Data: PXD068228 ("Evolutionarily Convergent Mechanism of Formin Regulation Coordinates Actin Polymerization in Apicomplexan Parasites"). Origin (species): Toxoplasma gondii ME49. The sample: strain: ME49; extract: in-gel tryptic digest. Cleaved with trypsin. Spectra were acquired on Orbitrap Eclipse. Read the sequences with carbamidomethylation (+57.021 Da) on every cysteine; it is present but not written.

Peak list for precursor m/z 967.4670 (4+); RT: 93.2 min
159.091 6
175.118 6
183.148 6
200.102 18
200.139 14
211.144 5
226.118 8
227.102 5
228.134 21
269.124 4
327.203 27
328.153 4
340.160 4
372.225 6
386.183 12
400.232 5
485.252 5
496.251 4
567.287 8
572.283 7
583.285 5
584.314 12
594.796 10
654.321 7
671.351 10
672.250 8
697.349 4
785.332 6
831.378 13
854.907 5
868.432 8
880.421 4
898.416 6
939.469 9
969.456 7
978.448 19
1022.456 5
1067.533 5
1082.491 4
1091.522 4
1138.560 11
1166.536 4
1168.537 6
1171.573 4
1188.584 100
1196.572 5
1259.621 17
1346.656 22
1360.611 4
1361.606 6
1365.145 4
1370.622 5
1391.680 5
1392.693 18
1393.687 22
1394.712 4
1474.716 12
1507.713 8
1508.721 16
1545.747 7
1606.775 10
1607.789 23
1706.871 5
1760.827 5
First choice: AQWVSPQAAQAPETGGDDLLAGSAAQSAPLFCSPSPQR
Certainty: 99%
Modified residues: only the fixed ones
Formula: C166H256N48O57S
Monoisotopic mass: 3865.8330 Da
Backbone bonds with an ion: 21 of 37
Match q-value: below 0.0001
Protein match: Protease prsW family protein (TGME49_215010, S8EZD4)
Residues: 804-841
Protein's organism: Toxoplasma gondii
Precursor neutral mass: 3865.839 Da
Order not shown by the fragments: A1-Q2, P6-A8, P12-A21, G22-A24, P34-S35, P36-Q37
Peak annotations:
m/z 159.09: imm W
m/z 175.12: y1+
m/z 183.15: int(PL-CO)
m/z 200.10: b2+
m/z 211.14: int(PL)
m/z 226.12: int(PQ)
m/z 227.10: int(PE)
m/z 328.15: int(PET)
m/z 386.18: b3+
m/z 400.23: y3+
m/z 485.25: b4+
m/z 496.25: int(PQAAQ)
m/z 567.29: y5-NH3+
m/z 572.28: b5+
m/z 584.31: y5+
m/z 594.80: y10++
m/z 654.32: y6-NH3+
m/z 671.35: y6+
m/z 831.38: y7+
m/z 868.43: b8+
m/z 939.47: b9+
m/z 978.45: y8+
m/z 1067.53: b10+
m/z 1091.52: y9+
m/z 1138.56: b11+
m/z 1188.58: y10+
m/z 1259.62: y11+
m/z 1346.66: y12+
m/z 1365.15: y27++
m/z 1474.72: y13+
m/z 1545.75: y14+
m/z 1760.83: y17+
Probably mixed in: NLVVDPVLDSEFMTPQK/2 at m/z 966.49, with b2+ 228.13, b3+ 327.20, y3+ 372.23, y7+ 880.42, y12+ 1391.68